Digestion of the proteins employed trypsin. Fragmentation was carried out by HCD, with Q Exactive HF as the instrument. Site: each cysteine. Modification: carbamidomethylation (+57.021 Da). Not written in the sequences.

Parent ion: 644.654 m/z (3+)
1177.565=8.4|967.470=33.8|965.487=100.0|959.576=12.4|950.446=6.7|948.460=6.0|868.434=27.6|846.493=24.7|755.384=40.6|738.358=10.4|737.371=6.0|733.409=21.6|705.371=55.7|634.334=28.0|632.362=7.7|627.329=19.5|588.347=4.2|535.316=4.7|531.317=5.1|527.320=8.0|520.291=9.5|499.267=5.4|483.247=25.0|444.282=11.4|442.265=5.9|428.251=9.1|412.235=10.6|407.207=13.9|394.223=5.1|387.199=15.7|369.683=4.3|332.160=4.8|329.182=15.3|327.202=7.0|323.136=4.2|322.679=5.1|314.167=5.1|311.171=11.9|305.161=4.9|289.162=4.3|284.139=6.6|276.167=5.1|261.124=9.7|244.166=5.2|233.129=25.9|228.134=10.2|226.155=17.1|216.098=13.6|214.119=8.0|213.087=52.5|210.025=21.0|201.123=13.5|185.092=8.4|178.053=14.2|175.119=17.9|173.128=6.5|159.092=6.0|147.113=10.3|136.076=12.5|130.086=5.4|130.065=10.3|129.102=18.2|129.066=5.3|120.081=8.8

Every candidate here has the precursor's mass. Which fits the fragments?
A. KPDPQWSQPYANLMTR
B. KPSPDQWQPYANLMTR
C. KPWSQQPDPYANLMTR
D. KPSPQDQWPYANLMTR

Best fit: C
The matched b and y ions number 11 for A, 11 for B, 17 for C and 11 for D.

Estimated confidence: 99%
Assignments:
Imm-Y 136.076
Imm-W 159.092
y1 175.119
PD-CO internal 185.092
PD internal 213.087
SQ internal 216.098
b2 226.155
NL internal 228.134
PY-CO internal 233.129
PY internal 261.124
y2 276.167
PW internal 284.139
b5-H2O(2+) 305.161
b5(2+) 314.167
PYA internal 332.160
b6-NH3(2+) 369.683
b3-H2O 394.223
y3 407.207
b3 412.235
y8(2+) 483.247
b4 499.267
y4 520.291
b5 627.329
y5 634.334
y6 705.371
b6-H2O 737.371
b6-NH3 738.358
b6 755.384
y7 868.434
y8-NH3 948.460
y8 965.487
b8 967.470
y10 1177.565